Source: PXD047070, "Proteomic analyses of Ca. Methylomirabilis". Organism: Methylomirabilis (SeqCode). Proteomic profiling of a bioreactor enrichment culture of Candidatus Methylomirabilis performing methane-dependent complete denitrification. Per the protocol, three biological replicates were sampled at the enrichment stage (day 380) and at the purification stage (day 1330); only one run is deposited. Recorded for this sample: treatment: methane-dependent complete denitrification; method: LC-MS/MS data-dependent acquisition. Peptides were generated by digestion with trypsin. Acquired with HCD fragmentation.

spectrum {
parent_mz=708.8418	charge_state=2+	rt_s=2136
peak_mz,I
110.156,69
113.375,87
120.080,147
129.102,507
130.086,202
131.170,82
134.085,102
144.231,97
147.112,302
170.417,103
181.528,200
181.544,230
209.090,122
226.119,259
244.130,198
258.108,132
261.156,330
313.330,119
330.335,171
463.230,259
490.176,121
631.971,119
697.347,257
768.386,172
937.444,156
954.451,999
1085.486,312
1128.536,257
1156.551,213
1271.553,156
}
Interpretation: RYFMVAAN[+0.9840]MANK
Est. probability: 0.99
Mods: deamidation on N8 | Formula: C62H97N17O17S2 | Monoisotopic mass: 1415.6690 Da | Order not fixed by the main ion series: R1-V5, A7-N8
Explained peaks:
147.11	y1 +K
261.16	y2 +N
463.23	y4 +MA
697.35	b5
768.39	b6 +A
954.45	b8 +AN[+0.9840]
1085.49	b9 +M
129.10	y1-18
130.09	y1-17
244.13	y2-17
258.11	AAN[+0.9840] internal
120.08	imm F